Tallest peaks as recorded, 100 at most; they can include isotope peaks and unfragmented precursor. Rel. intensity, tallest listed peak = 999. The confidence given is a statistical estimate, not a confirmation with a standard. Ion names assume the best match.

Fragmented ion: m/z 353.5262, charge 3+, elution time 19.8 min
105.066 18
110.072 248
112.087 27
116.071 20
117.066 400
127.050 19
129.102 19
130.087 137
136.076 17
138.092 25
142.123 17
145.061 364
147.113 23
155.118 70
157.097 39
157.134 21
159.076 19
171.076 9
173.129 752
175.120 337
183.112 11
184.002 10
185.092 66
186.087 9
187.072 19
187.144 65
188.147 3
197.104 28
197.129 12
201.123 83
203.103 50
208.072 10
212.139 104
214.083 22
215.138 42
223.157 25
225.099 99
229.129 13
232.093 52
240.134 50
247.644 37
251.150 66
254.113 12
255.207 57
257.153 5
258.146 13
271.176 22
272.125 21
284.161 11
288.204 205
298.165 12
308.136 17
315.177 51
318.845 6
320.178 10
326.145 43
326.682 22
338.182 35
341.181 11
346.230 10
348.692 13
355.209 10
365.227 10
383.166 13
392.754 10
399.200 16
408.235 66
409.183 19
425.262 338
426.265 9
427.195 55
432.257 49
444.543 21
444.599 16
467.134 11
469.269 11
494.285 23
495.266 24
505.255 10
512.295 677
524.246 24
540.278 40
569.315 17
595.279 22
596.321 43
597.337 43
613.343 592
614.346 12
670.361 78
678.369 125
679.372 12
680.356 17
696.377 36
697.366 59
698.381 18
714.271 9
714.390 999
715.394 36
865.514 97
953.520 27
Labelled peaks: 175.120: y1; 288.204: y2; 425.262: y3; 512.295: y4; 613.343: y5; 714.390: y6; 145.061: b2; 232.093: b3; 271.176: y2-NH3; 408.235: y3-NH3; 494.285: y4-H2O; 495.266: y4-NH3; 247.644: y4-H2O^2; 596.321: y5-NH3; 696.377: y6-H2O; 697.366: y6-NH3; 348.692: y6-H2O^2; 953.520: y9-H2O; 127.050: b2-H2O; 214.083: b3-H2O; 117.066: a2; 173.129: internal SI-CO; 183.112: internal SI-H2O; 185.092: internal TT-H2O; 187.144: internal IT-CO; 197.104: internal SH-CO; 197.129: internal IT-H2O; 201.123: internal SI; 203.103: internal TT; 215.138: internal IT; 223.157: internal HL-CO; 225.099: internal SH; 240.134: internal GSI-H2O; 251.150: internal HL; 258.146: internal GSI; 308.136: internal TSH-H2O; 326.145: internal TSH; 338.182: internal SHL; 427.195: internal TTSH; 110.072: imm. H; 112.087: imm. R-NH3; 188.147: internal IT-CO+i; 426.265: y3+i; 614.346: y5+i; 715.394: y6+i
Interpretation: SGSITTSHLR (prob. 99%)
PTMs: none
Elemental formula: C43H75N15O16
Monoisotopic mass: 1057.5516 Da
Error: +4.9 ppm
Explained intensity: 80%
Cleavages seen: 8 of 9
Source protein: Pyruvate:ferredoxin (Flavodoxin) oxidoreductase (HMPREF9195_00206, A0AA87NRN2)
Protein positions: 467-476
Residues whose order the peaks leave open: S1-G2

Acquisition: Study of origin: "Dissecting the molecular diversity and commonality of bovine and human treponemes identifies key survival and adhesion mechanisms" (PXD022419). The sample: material: cell pellet. The protease here was trypsin. Mass spectrometer used: Q Exactive.